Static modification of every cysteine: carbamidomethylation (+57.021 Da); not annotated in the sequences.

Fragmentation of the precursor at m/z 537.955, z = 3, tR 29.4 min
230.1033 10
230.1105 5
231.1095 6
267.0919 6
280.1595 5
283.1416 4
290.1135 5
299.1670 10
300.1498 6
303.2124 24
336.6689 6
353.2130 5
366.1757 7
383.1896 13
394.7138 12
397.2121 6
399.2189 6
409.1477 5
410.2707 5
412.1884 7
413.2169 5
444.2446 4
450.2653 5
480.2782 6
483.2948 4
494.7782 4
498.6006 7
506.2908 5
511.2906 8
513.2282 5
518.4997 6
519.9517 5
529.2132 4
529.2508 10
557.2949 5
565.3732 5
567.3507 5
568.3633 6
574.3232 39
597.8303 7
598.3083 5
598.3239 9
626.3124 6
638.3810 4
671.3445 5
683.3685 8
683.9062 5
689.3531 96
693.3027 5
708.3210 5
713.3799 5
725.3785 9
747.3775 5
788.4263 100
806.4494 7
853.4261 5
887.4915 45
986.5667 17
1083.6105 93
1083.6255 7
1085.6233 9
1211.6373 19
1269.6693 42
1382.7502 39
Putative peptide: TQLGEPVVVDGVDKR
Estimated probability: 99%
Alternative assignments: none close
Molecular formula: C69H118N20O24
Theoretical neutral mass: 1610.8628 Da
Matched intensity: 72%
Measured neutral mass: 1610.843 Da
Stretches of unproven order: T1-Q2, G4-E5, G11-D13, K14-R15
Ion assignments:
* 230.1105 = b2
* 299.1670 = int QLG
* 303.2124 = y2
* 336.6689 = y6-NH3++
* 383.1896 = b4-NH3
* 394.7138 = y7++
* 444.2446 = y8++
* 529.2508 = b5
* 557.2949 = y5-NH3
* 574.3232 = y5
* 597.8303 = y11-H2O++
* 598.3239 = y11-NH3++
* 626.3124 = b6
* 671.3445 = y6-H2O
* 683.3685 = y13-NH3++
* 689.3531 = y6
* 725.3785 = b7
* 788.4263 = y7
* 806.4494 = b8-H2O
* 887.4915 = y8
* 986.5667 = y9
* 1083.6105 = y10
* 1269.6693 = y12
* 1382.7502 = y13

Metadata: Proteins were cut into peptides with trypsin.